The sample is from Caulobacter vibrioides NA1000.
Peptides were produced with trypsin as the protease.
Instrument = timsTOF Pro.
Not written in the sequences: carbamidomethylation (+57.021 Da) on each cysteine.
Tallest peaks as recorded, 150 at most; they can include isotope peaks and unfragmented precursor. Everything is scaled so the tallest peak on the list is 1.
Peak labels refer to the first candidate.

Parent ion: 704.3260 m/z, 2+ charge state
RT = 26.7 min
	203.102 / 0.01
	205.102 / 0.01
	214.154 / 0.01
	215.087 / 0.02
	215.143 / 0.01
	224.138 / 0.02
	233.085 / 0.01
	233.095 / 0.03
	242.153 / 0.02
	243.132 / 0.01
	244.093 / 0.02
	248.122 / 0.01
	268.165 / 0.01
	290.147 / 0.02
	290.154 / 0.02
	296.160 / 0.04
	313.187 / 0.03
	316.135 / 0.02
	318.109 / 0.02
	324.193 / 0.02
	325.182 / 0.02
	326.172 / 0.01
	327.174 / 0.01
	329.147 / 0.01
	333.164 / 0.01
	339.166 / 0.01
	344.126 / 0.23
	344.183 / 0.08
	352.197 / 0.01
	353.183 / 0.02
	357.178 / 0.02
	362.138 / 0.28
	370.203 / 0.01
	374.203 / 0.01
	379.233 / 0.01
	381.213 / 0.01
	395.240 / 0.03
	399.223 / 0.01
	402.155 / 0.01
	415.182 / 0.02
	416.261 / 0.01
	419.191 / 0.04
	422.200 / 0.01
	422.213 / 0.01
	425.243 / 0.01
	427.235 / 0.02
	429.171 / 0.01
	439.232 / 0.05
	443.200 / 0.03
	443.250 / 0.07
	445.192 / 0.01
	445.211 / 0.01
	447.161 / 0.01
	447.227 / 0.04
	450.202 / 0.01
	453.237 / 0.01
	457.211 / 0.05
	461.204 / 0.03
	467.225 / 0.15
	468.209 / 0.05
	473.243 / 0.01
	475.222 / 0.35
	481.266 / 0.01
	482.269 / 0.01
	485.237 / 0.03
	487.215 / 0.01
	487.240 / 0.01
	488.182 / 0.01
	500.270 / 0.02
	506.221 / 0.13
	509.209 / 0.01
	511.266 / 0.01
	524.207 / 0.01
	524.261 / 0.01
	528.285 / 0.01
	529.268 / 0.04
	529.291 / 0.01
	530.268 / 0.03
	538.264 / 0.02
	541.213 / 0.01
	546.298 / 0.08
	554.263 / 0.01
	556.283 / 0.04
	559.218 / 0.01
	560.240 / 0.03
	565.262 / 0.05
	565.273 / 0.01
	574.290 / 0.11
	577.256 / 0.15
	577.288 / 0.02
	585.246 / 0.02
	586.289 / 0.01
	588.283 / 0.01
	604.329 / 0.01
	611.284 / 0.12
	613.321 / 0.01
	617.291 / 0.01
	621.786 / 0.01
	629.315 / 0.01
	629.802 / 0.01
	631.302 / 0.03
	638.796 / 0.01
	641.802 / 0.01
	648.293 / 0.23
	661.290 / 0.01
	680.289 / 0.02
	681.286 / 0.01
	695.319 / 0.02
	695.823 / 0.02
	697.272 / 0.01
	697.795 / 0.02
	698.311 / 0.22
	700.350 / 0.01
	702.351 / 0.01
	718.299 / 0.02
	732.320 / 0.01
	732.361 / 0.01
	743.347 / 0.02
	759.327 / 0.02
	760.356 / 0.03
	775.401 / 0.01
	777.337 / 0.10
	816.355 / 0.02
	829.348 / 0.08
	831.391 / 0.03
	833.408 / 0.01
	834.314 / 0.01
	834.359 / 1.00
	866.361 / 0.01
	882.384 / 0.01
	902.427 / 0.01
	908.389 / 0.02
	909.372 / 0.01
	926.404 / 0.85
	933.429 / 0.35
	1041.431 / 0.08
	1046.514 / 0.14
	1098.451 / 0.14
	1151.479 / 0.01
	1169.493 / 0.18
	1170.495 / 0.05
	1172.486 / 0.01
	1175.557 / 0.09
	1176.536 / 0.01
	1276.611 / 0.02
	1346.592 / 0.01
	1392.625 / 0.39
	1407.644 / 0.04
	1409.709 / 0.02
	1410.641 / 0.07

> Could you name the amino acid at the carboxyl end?
R (arginine).

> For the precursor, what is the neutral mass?
That works out to 1406.637 Da: (m/z − 1.00728) × 2.

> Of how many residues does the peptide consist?
13 residues in total.

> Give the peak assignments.
290.147	y2
419.191	y3
506.221	y4
577.256	y5
648.293	y6
777.337	y7
834.359	y8
933.429	y9
1046.514	y10
1175.557	y11
588.283	y11^2
1276.611	y12
233.095	b2
362.138	b3
475.222	b4
574.290	b5
760.356	b7
831.391	b8
902.427	b9
316.135	y6-NH3^2
759.327	y7-H2O
816.355	y8-H2O
629.802	y12-H2O^2
215.087	b2-H2O
344.126	b3-H2O
457.211	b4-H2O
556.283	b5-H2O
205.102	a2
447.227	a4
546.298	a5
732.361	a7
695.319	parent-H2O^2
1407.644	parent
243.132	int(EL)
326.172	int(TEL-H2O)
329.147	int(GEAA)
344.183	int(TEL)
357.178	int(VGEA)
399.223	int(ELVG)
443.250	int(TELV)
695.823	parent-H2O^2 isotope

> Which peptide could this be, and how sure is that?
MTELVGEAASEDR
Conf.: 99%

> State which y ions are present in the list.
y2, y3, y4, y5, y6, y7, y8, y9, y10, y11 and y12.

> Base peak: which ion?
The peak at m/z 834.359 is the ion y8, which here means the last 8 residues (GEAASEDR), charge 1+.